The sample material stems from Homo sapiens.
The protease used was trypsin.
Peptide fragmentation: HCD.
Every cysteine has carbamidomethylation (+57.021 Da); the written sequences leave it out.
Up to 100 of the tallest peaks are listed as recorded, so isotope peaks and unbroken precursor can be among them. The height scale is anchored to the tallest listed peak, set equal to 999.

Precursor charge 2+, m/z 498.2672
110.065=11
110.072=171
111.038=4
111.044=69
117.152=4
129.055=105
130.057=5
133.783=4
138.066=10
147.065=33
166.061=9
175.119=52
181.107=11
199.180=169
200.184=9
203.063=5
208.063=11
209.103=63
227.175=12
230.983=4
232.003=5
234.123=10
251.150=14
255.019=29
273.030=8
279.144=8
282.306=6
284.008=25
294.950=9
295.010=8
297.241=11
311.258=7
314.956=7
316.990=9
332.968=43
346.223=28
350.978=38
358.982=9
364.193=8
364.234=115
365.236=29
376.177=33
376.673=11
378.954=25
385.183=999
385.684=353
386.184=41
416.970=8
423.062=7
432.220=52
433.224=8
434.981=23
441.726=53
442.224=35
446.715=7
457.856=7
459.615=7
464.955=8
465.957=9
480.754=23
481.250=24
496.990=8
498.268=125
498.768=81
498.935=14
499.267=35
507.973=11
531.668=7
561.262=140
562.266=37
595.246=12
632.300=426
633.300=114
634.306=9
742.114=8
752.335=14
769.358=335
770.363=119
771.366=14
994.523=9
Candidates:
#1 LIHAEQER, very strong
PTMs: none | Calculated mass: 994.5196 Da | Error: +0.3 ppm | Source protein: Centrosomal protein kizuna (KIZ, Q2M2Z5) | Precursor neutral mass: 994.520 Da | Order not fixed by the main ion series: Q6-E7
Peak annotations:
110.072	H immonium
175.119	y1
181.107	internal HA-28
199.180	a2
200.184	a2 iso1
209.103	internal HA
227.175	b2
251.150	internal IH
346.223	b3-18
364.234	b3
365.236	b3 iso1
376.177	y6-18^2
376.673	y6-17^2
385.183	y6^2
385.684	y6^2 iso1
386.184	y6^2 iso2
432.220	y3
433.224	y3 iso1
441.726	y7^2
442.224	y7^2 iso1
498.268	precursor^2
498.768	precursor^2 iso1
499.267	precursor^2 iso2
561.262	y4
562.266	y4 iso1
632.300	y5
633.300	y5 iso1
634.306	y5 iso2
752.335	y6-17
769.358	y6
770.363	y6 iso1
771.366	y6 iso2